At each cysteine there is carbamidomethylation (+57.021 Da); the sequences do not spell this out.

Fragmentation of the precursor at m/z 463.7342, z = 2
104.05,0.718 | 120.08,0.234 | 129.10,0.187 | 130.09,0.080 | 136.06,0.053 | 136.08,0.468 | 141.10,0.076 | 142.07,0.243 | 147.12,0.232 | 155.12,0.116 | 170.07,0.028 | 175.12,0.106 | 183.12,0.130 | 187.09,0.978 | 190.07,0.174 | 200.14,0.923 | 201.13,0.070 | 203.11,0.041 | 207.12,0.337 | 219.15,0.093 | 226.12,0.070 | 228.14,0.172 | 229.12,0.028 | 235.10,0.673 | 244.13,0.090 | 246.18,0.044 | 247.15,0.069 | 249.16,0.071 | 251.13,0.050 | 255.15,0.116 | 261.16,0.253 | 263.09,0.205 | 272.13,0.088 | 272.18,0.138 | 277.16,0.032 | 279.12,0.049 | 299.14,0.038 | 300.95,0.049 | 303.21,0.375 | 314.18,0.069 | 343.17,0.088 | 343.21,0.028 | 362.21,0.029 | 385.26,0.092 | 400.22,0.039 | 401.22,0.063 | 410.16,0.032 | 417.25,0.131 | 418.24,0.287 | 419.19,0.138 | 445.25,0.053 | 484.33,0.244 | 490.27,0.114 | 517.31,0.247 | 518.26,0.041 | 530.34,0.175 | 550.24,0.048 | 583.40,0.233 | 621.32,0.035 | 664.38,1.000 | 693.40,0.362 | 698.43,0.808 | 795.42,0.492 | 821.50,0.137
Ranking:
  MMFVDGVK, probability 99%
Modified residues: none
Calculated mass: 925.4401 Da
Error: +14.8 ppm
Backbone bonds with an ion: 7 of 7
Species: Brochothrix thermosphacta
Measured neutral mass: 925.454 Da
Annotation: 147.12 (y1); 246.18 (y2); 303.21 (y3); 418.24 (y4); 517.31 (y5); 664.38 (y6); 795.42 (y7); 263.09 (b2); 410.16 (b3); 129.10 (y1-H2O); 130.09 (y1-NH3); 400.22 (y4-H2O); 235.10 (a2); 272.13 (int VDG); 104.05 (imm(M)); 120.08 (imm(F))
Probable second peptide in the scan: NIDVVIPR [z=2] - 175.12 (y1); 228.14 (b2); 272.18 (y2); 343.17 (b3); 385.26 (y3); 484.33 (y4); 583.40 (y5); 698.43 (y6)

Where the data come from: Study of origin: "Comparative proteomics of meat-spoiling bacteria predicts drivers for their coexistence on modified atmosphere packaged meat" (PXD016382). Sample details: material: bacterial cells; medium: meat simulation medium; time: exponential growth phase. Digestion enzyme: trypsin. Instrument: Q Exactive HF-X (fragmentation by HCD).